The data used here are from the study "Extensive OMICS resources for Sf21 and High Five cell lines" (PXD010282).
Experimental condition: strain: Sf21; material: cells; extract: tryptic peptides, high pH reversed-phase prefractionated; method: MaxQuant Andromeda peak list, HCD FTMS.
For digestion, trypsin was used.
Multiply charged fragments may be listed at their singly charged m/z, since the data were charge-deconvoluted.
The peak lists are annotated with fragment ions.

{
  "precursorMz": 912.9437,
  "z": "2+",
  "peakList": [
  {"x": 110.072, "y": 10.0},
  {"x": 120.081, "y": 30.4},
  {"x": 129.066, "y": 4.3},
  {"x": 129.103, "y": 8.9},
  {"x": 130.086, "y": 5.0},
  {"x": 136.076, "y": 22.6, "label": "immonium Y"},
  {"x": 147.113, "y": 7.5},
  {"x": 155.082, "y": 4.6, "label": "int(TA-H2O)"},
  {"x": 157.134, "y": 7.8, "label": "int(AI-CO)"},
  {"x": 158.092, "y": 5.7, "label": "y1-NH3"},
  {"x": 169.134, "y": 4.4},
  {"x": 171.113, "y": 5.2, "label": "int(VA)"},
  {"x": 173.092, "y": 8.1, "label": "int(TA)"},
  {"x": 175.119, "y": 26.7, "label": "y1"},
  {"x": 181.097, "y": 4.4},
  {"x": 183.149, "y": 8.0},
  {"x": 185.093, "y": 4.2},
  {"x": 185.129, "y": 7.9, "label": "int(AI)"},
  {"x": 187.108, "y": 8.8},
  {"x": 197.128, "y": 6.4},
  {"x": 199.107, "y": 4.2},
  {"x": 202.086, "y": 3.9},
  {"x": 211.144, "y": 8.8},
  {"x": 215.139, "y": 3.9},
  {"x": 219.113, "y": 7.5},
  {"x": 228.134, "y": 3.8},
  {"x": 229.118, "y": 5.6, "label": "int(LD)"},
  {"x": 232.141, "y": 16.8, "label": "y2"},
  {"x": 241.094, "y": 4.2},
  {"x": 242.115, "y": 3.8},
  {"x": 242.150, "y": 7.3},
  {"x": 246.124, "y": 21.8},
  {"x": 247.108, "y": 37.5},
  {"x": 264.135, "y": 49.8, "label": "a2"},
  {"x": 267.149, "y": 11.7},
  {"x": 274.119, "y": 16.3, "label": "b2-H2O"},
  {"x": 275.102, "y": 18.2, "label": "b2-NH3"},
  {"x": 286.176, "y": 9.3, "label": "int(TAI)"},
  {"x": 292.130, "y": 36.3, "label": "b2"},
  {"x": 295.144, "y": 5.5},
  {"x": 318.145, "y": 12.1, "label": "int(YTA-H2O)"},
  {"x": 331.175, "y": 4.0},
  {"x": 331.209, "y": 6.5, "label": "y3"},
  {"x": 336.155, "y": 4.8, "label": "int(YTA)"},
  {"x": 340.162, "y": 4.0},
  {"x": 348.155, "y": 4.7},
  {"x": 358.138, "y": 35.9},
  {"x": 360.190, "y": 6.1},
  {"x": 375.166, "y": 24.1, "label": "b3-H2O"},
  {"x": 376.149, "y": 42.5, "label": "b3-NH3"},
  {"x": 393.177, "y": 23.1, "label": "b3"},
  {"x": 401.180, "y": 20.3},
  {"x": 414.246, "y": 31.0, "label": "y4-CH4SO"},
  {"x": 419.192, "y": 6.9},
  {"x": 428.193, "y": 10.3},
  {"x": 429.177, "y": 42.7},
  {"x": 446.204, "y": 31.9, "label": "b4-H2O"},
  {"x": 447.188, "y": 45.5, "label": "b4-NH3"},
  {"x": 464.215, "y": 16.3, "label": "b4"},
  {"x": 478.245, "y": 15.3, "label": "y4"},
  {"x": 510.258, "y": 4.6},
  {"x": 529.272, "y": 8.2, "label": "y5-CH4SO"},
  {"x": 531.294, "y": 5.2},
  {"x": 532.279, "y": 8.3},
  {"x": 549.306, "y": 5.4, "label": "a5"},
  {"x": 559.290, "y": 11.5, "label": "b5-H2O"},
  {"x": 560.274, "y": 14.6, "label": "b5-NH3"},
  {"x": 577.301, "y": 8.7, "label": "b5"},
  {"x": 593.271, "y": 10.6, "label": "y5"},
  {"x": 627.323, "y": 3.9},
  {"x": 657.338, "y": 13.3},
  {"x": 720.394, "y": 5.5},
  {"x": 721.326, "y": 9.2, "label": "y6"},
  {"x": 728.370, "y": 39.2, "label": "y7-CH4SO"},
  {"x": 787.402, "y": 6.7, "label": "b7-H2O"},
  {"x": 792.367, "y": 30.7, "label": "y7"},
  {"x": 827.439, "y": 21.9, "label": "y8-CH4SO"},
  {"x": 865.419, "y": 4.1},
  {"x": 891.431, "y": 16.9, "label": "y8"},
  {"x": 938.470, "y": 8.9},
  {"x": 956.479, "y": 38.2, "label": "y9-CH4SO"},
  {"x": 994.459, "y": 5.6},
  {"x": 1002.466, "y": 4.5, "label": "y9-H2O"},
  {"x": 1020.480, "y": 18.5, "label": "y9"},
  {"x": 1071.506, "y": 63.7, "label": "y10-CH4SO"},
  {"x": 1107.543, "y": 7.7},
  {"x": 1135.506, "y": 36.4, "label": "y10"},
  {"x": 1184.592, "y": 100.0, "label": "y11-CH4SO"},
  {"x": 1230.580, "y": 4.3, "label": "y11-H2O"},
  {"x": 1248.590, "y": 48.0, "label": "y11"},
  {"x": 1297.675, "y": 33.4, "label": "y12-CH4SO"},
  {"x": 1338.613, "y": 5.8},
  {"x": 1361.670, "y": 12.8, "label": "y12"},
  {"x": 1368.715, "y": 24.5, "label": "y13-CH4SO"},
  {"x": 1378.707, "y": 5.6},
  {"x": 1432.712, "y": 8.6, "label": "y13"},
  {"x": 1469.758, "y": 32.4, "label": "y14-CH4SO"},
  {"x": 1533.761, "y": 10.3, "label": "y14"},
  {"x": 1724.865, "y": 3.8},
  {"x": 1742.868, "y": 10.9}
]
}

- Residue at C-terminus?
  Arginine, written R.

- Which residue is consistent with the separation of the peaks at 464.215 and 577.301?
  Delta = 113.086; match: leucine or isoleucine (L/I) (residue mass 113.084).

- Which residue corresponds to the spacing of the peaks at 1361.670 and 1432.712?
  Delta = 71.042; match: alanine (A) (residue mass 71.037).

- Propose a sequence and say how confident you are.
  QYTAILDEVAQDM[Oxidation]VGR (confidence 0.99)

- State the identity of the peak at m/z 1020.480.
  The signal at m/z 1020.480 corresponds to y9, namely the last 9 residues (EVAQDMVGR), charge 1+.

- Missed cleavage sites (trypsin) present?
  No missed sites.

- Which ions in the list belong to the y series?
  y1, y2, y3, y4, y5, y6, y7, y8, y9, y10, y11, y12, y13 and y14.

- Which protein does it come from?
  Cytochrome P450 CYP12A2-like protein transcript variant 2 (A0A5Q0TYV3, Spodoptera frugiperda), residues 173 to 188 (not unique: other genes encoding it, 1).